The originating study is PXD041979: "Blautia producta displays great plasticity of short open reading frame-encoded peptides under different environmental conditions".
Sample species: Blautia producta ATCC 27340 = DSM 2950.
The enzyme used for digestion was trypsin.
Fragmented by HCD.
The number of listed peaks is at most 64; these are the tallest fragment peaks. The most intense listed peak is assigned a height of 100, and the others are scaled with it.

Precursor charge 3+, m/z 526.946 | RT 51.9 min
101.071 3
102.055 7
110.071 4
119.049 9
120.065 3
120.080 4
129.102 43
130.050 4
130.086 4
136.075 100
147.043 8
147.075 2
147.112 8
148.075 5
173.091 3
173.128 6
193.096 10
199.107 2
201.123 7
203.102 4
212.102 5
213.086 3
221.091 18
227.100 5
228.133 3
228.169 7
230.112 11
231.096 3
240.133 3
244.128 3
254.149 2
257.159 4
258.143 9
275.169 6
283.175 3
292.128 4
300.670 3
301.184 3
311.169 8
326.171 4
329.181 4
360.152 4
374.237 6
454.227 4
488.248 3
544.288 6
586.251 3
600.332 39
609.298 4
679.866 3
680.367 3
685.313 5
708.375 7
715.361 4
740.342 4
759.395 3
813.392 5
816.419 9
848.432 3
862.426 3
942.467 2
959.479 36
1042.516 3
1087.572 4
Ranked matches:
1) YGATVKPFDPEVQK [99%]
Modifications: none
Chemical formula: C73H111N17O22
Share of listed intensity explained: 81%
Bonds covered: 11 of 13
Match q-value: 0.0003
Residues the ladder does not order: T4-V5, P10-E11
Fragment ions:
101.071  imm. Q
102.055  imm. E
120.080  imm. F
129.102  y1-H2O
130.086  y1-NH3
136.075  imm. Y
147.112  y1
173.091  int. AT
173.128  int. TV-CO
193.096  a2
199.107  int. PE-CO
201.123  int. TV
212.102  int. GAT-H2O
213.086  int. DP
221.091  b2
227.100  int. PE
228.133  int. VQ
228.169  int. VK
230.112  int. GAT
257.159  y2-H2O
258.143  y2-NH3
275.169  y2
292.128  b3
300.670  y5^2
326.171  int. PEV
329.181  int. GATV
360.152  int. PFD
374.237  y3
454.227  int. PEVQ
488.248  int. KPFD
544.288  y9^2
586.251  int. PFDPE
600.332  y5
679.866  y12^2
680.367  y12^2 isotope
685.313  int. PFDPEV
708.375  y13^2
715.361  y6
862.426  y7
959.479  y8
1087.572  y9